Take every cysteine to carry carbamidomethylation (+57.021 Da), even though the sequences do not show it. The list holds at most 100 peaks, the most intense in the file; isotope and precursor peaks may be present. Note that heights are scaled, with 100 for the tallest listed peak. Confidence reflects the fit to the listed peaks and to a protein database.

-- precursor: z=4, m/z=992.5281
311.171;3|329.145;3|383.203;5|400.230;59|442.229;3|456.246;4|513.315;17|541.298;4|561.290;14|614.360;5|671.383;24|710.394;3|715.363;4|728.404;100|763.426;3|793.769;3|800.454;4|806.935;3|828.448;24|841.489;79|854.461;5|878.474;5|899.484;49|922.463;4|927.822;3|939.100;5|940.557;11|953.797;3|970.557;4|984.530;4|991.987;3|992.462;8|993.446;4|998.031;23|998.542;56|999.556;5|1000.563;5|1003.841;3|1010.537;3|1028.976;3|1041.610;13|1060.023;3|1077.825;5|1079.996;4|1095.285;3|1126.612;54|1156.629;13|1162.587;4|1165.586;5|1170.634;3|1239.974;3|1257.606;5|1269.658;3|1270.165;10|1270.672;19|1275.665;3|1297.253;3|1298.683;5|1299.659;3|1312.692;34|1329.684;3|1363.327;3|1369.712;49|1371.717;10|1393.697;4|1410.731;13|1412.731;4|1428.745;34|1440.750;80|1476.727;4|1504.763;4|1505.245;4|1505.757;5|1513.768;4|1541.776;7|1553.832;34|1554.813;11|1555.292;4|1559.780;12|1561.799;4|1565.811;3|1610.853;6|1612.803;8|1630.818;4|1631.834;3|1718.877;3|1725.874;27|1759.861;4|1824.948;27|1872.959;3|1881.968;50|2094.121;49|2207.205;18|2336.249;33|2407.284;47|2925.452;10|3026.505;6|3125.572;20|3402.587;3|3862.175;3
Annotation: 329.145: int. GDVG, 383.203: y3-NH3, 400.230: y3, 513.315: y4, 561.290: b5-H2O, 614.360: y5, 671.383: y6, 710.394: y7-H2O, 715.363: b7-H2O, 728.404: y7, 828.448: b8-H2O, 841.489: y8, 899.484: b9-H2O, 940.557: y9, 1041.610: y10, 1156.629: y11, 1270.165: b25(2+), 1270.672: y12, 1298.683: b26(2+), 1371.717: y13, 1410.731: y14-H2O, 1428.745: y14, 1505.245: b30-H2O(2+), 1505.757: b30-H2O(2+)+i, 1541.776: y15-H2O, 1554.813: b15, 1559.780: y15, 1612.803: y16-H2O, 1630.818: y16, 1631.834: y16+i, 1718.877: b35-H2O(2+), 1759.861: y17, 1872.959: y18
Best match: RHDGLPGLAVQ[Ammonia-loss]WGAIGDVGIVLEAMGTNDTVIGGTLPQR
Conf.: 0.30

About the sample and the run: The sample: organism: Rhyparobia maderae; material: brain and retrocerebral complex; health: healthy adult male; extract: 50% methanol, 1% formic acid. Proteins were digested with trypsin. Tandem mass spectra were obtained on Q Exactive Plus.